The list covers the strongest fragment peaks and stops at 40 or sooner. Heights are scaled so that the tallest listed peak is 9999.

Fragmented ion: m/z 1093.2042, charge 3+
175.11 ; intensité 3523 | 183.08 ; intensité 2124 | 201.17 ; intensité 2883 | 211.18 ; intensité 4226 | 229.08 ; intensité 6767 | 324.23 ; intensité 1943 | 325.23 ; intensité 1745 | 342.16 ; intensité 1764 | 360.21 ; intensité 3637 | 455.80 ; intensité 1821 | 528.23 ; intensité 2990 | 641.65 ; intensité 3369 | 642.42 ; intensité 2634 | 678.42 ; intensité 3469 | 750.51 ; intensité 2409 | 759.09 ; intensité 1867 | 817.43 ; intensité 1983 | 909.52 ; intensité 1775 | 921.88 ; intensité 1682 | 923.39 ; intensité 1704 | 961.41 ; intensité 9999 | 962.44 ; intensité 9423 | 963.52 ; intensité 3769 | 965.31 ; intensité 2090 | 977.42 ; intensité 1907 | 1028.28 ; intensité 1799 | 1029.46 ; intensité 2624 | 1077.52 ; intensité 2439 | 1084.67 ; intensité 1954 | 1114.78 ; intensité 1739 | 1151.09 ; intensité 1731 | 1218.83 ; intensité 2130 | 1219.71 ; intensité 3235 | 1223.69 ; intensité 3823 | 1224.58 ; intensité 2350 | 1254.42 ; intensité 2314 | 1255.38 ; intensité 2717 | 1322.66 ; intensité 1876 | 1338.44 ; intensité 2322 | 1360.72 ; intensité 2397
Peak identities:
* 175.11 = y1+
* 201.17 = a2+
* 211.18 = b2-H2O+
* 229.08 = b2+
* 342.16 = b3-H2O+
* 360.21 = b3+
* 678.42 = y6+
* 921.88 = b18++
* 961.41 = y9+
* 1028.28 = y19++ or b20++
* 1223.69 = y11+ or b12+
* 1322.66 = y12+
Best candidate: EVMISVIAHAGDGNTHPLIVFDPADEAMTAR
Posterior probability: 90%
Mods: none
Chemical formula: C142H225N39O46S2
Calculated mass: 3276.5907 Da
Precursor mass error: +0.0 ppm
Backbone bonds with an ion: 7 of 30
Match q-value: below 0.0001
Protein: Glycolate oxidase FAD-linked subunit (MSMEI_4909, I7FRG0)
Position in protein: 361-391
Protein's organism: Mycolicibacterium smegmatis
Measured neutral mass: 3276.591 Da
Residues the ladder does not order: E1-V2, I4-L18, V20-D22, P23-D25, E26-A30

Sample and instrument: Sample species: Mycolicibacterium smegmatis. The sample: material: whole cells; medium: Middlebrook 7H9; time: mid-exponential phase (OD600 0.8); genotype: wild type. The protease here was trypsin. Spectrometer: Orbitrap Fusion. Fragment masses are of low resolution, good to about 0.5 m/z.